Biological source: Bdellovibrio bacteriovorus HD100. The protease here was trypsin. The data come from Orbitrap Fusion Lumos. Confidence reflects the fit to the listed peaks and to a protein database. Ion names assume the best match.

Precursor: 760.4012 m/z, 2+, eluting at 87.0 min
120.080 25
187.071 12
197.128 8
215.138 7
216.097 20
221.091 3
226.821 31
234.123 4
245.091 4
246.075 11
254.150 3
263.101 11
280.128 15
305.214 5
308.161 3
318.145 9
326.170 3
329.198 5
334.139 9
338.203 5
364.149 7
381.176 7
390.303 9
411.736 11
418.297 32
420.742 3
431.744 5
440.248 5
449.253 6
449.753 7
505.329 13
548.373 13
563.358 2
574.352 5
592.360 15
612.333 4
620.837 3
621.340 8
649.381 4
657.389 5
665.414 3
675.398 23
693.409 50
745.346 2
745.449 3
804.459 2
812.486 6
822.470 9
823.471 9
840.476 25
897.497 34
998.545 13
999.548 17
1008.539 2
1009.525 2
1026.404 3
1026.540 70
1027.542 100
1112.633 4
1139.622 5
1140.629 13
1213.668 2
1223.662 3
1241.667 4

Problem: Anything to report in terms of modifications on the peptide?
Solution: Yes, the peptide bears a TMTpro tag on the N-terminus.

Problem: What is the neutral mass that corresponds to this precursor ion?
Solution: Evaluating 2 × (m/z − 1.00728) gives 1518.788 Da.

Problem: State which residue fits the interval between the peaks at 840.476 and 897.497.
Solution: The step is 57.021; glycine (G) has residue mass 57.021 and matches it.

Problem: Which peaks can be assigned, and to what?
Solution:
- 280.128: y2
- 381.176: y3
- 418.297: b1
- 505.329: b2
- 592.360: b3
- 693.409: b4
- 840.476: b5
- 897.497: b6
- 1026.540: b7
- 1139.622: b8
- 263.101: y2-NH3
- 364.149: y3-NH3
- 574.352: b3-H2O
- 675.398: b4-H2O
- 822.470: b5-H2O
- 390.303: a1
- 665.414: a4
- 812.486: a5
- 998.545: a7
- 187.071: GE internal
- 197.128: IT-H2O internal
- 215.138: IT internal
- 216.097: TN internal
- 334.139: FGE internal
- 120.080: imm F
- 305.214: intact tag
- 823.471: b5-H2O M+1

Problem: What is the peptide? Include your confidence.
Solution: [+304.2071]-ISSTFGEITNF - almost certain, 99%

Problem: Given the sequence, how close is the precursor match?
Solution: Error in ppm: -0.8 (calculated m/z 760.4018).